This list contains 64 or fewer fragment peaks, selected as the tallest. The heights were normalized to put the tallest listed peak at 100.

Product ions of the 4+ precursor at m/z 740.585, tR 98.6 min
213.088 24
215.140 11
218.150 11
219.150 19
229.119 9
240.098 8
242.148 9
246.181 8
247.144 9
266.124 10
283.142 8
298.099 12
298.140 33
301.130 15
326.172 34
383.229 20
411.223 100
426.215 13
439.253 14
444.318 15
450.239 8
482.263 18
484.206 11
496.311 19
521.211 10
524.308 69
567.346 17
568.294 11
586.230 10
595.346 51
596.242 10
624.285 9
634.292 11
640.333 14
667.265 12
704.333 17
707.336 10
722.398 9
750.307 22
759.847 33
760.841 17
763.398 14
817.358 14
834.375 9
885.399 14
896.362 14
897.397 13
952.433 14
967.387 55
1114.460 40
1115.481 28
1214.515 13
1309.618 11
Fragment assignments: 301.13 = b2 | 326.17 = int. LDP | 426.22 = y4 | 484.21 = b8^2 | 521.21 = int. PDGHN | 586.23 = y5 | 759.85 = y14^2 | 760.84 = b13-H2O^2 | 817.36 = y15^2 | 885.40 = y8 | 896.36 = b7 | 967.39 = b8 | 1114.46 = b9
Proposed sequence: YHPDYYGAFVLDPDGHNIEAVC(+57.02)HQAA (90%)
Modified residues: carbamidomethylation on C22
Elemental formula: C133H183N35O41S
Matched intensity: 28%
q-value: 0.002
From protein: VOC domain-containing protein (Rmet_5189, Q1LCS8)
Protein positions: 103-128
Measured neutral mass: 2958.311 Da

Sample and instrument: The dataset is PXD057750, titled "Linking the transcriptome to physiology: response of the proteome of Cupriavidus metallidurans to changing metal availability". Source organism: Cupriavidus metallidurans CH34. Recorded for this sample: medium: Tris-buffered mineral salt medium with sodium gluconate. Digestion: trypsin. Setup: Orbitrap Exploris 480, HCD.